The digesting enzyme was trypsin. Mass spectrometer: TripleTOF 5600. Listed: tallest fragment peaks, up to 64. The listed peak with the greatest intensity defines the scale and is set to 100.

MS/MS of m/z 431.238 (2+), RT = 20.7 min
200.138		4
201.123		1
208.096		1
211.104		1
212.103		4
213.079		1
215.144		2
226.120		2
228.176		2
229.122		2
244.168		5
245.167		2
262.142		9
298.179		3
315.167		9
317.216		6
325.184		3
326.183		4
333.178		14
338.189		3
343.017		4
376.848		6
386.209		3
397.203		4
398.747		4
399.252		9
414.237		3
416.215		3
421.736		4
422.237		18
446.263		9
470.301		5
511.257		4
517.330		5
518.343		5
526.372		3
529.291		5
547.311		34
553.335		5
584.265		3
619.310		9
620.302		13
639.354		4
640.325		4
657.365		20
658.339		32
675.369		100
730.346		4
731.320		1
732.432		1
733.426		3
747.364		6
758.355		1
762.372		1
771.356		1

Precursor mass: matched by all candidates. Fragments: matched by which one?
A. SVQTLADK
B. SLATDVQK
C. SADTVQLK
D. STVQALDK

SVQTLADK (A). b and y ions that find a matching peak: 8 for A, 1 for B, 1 for C and 3 for D.

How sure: almost certain, 99%
Annotated peaks: 262.142 is y2, 315.167 is b3, 333.178 is y3, 338.189 is y6²⁺, 414.237 is int. QTLA, 416.215 is b4, 422.237 is precursor-H2O²⁺, 446.263 is y4, 547.311 is y5, 657.365 is y6-H2O, 658.339 is y6-NH3, 675.369 is y6